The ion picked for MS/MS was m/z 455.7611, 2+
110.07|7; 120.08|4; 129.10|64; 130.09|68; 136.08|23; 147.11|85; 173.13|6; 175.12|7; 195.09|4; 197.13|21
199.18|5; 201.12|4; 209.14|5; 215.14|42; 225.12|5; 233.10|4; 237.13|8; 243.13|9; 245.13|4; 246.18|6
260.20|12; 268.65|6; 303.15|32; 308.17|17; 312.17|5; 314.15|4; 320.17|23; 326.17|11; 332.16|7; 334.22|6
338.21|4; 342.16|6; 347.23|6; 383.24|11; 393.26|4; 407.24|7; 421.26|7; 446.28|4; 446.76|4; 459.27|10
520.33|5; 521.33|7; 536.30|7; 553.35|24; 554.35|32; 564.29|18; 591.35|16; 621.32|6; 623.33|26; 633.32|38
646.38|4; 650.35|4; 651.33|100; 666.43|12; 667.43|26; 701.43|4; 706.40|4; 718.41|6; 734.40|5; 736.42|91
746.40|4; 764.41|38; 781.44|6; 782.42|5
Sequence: YRPFSIK - high
Modifications: none
Formula: C44H67N11O10
Calculated mass: 909.5072 Da
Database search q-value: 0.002
Order not fixed by the main ion series: Y1-R2, P3-F4
What each peak is: imm(F) (120.08), y1-H2O+ (129.10), y1-NH3+ (130.09), imm(Y) (136.08), y1+ (147.11), int(SI-CO) (173.13), int(SI) (201.12), int(PF) (245.13), y2+ (260.20), b2-NH3+ (303.15), int(PFS-H2O) (314.15), b2+ (320.17), b5++ (326.17), int(PFS) (332.16), y3+ (347.23), p-H2O++ (446.76), a4+ (536.30), b4+ (564.29), y5+ (591.35), a5+ (623.33), b5-H2O+ (633.32), b5+ (651.33), a6+ (736.42), b6-H2O+ (746.40), b6+ (764.41)

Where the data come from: Species in the dataset: Sulfurospirillum multivorans and Sulfurospirillum cavolei NBRC 109482. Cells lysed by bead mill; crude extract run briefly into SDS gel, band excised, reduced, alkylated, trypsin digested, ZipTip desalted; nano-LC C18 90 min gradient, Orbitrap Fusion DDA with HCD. Experimental condition: material: cells; extract: crude extract, short SDS gel cleanup. The proteins underwent trypsin digestion. Fragmentation was carried out by HCD, with Orbitrap Fusion as the instrument.